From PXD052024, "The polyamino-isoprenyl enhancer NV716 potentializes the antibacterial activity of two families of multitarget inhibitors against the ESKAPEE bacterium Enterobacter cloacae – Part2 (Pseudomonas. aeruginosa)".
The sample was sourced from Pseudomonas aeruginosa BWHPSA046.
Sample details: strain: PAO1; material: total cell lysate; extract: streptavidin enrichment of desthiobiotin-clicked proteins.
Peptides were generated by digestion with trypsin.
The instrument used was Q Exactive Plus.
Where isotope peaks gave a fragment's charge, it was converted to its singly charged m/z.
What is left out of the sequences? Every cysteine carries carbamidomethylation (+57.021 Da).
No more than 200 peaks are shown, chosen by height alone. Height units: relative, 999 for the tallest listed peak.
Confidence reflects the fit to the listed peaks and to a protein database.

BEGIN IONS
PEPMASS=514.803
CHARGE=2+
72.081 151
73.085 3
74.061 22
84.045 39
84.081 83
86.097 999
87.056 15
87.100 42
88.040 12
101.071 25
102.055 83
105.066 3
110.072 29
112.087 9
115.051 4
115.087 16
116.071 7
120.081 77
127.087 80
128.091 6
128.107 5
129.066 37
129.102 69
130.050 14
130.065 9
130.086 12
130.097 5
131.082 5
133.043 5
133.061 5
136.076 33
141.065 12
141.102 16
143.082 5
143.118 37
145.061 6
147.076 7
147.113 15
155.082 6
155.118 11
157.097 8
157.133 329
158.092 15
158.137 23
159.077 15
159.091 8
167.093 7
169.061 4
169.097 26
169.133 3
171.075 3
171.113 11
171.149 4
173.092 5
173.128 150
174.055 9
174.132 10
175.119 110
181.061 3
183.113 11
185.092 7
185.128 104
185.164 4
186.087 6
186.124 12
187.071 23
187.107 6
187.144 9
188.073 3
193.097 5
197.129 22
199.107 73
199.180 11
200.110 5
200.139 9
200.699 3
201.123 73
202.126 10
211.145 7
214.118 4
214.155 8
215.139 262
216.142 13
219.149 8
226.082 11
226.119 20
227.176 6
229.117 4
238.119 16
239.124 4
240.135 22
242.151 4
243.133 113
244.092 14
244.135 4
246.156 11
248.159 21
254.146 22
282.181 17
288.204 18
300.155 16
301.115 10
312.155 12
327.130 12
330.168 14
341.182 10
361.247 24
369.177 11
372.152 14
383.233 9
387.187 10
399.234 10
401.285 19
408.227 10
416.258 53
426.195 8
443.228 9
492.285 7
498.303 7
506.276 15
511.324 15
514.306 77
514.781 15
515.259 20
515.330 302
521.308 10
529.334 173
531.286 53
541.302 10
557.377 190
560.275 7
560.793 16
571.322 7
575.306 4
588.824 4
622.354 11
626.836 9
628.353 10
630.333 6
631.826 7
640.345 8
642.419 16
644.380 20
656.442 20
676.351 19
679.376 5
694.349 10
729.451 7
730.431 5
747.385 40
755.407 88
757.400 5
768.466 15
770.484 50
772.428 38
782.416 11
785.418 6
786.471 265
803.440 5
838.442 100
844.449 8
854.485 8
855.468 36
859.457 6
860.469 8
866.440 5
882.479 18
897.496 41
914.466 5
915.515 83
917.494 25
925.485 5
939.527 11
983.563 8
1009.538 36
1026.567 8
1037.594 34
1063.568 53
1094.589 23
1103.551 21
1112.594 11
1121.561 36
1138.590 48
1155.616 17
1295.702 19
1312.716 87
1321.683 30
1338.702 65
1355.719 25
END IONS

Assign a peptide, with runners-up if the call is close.
LEGSLPALTK
Posterior probability: 0.99

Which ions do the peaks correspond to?
immonium T 74.06; immonium E-H2O 84.05; immonium K-NH3 84.08; immonium L/I 86.10; immonium L/I M+1 87.10; immonium E 102.06; y1-H2O 129.10; y1-NH3 130.09; y1 147.11; a2 215.14; a2 M+1 216.14; b2 243.13; b2 M+1 244.14; y2 248.16; internal LPA 282.18; b3 300.16; y3 361.25; b4-H2O 369.18; b4 387.19; y5-H2O 511.32; y5 529.33; y6 642.42; y7 729.45; y8-H2O 768.47; y8 786.47; b9 882.48; y9-H2O 897.50; y9 915.52

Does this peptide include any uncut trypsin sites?
No missed sites.

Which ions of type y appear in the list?
y1, y2, y3, y5, y6, y7, y8 and y9.

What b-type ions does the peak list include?
b2, b3, b4 and b9.